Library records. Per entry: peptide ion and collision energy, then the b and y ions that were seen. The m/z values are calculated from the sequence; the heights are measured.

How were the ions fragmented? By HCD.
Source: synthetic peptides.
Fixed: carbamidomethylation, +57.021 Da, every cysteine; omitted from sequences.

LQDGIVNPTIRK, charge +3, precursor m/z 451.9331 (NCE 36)
147.113 2 y1+
242.150 16 b2+
303.214 5 y2+
307.703 17 y5++
357.177 4 b3+
364.724 4 y6++
414.198 11 b4+
414.259 1 y7++
416.298 12 y3+
517.346 20 y4+
614.398 100 y5+
728.441 49 y6+
827.510 32 y7+
940.594 1 y8+
997.615 4 y9+
1112.642 1 y10+

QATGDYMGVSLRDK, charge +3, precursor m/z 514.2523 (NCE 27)
147.113 18 y1+
200.103 5 b2+
309.682 8 y5++
359.216 3 y6++
387.727 19 y7++
418.241 4 y3+
453.247 20 y8++
531.325 10 y4+
534.779 50 y9++
592.292 40 y10++
618.357 50 y5+
620.803 100 y11++
671.327 58 y12++
706.846 16 y13++
717.425 10 y6+
774.447 48 y7+

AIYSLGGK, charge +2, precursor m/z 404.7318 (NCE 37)
147.113 30 y1+
185.128 15 b2+
204.134 33 y2+
261.156 100 y3+
374.240 46 y4+
461.272 42 y5+
624.335 46 y6+